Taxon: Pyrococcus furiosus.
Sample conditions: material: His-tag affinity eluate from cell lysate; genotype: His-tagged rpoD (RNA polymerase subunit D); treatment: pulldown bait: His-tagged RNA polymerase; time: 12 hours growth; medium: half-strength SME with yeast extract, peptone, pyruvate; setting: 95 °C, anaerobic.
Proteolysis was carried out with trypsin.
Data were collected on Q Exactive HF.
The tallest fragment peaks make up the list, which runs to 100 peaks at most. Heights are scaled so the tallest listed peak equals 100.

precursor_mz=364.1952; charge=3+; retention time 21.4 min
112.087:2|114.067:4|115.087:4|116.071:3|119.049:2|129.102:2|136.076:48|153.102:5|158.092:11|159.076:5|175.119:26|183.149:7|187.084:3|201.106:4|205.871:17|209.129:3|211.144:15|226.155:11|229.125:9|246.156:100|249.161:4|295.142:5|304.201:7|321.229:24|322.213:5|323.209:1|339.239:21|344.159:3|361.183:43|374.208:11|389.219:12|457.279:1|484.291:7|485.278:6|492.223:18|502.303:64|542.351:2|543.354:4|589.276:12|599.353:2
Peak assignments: 112.087: imm(R-NH3) | 136.076: imm(Y) | 158.092: y1-NH3+ | 175.119: y1+ | 183.149: PL-CO internal | 209.129: b2-NH3+ | 211.144: PL internal | 226.155: b2+ | 246.156: y2+ | 295.142: y5++ | 321.229: b3-H2O+ | 322.213: b3-NH3+ | 339.239: b3+ | 344.159: y3-NH3+ | 361.183: y3+ | 374.208: PLY internal | 484.291: b4-H2O+ | 485.278: b4-NH3+ | 492.223: y4+ | 502.303: b4+ | 589.276: y5+ | 599.353: b5+
Peptide matches:
1) KPLYPMDAR (prob. 0.99)
Formula: C49H79N13O13S
Explained intensity: 83%
Bonds covered: 7 of 8
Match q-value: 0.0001
From protein: DNA-directed RNA polymerase subunit beta (PF1564, Q8U0M3)
Neutral mass: 1089.564 Da
Order not fixed by the main ion series: K1-P2